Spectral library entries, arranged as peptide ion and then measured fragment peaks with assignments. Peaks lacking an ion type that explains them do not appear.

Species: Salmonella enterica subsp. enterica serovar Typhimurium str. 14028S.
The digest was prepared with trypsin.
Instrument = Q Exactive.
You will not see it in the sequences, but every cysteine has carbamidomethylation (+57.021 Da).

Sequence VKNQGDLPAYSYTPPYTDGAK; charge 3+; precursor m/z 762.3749
169.10 : 16 <internal-PA>; 223.11 : 24 <internal-YS-CO>; 251.10 : 25 <internal-YS>; 265.12 : 14 <internal-YT>; 275.17 : 15 <y3>;
326.17 : 15 <internal-DLP>; 332.16 : 11 <internal-PAY>; 419.19 : 12 <internal-PAYS>; 475.23 : 18 <y9++>; 491.24 : 13 <y5>;
574.25 : 34 <internal-PPYTD>; 642.32 : 28 <b6>; 654.31 : 21 <y6>; 751.36 : 176 <y7>; 755.40 : 52 <b7>;
830.41 : 25 <y8-H2O>; 848.42 : 1000 <y8>; 906.46 : 17 <b9-NH3>; 923.50 : 92 <b9>; 949.46 : 147 <y9>;
1086.55 : 41 <b10>; 1112.53 : 41 <y10>; 1155.58 : 78 <b11-H2O>; 1156.57 : 22 <b11-NH3>; 1173.58 : 60 <b11>;
1199.54 : 40 <y11>
Confidence: 0.99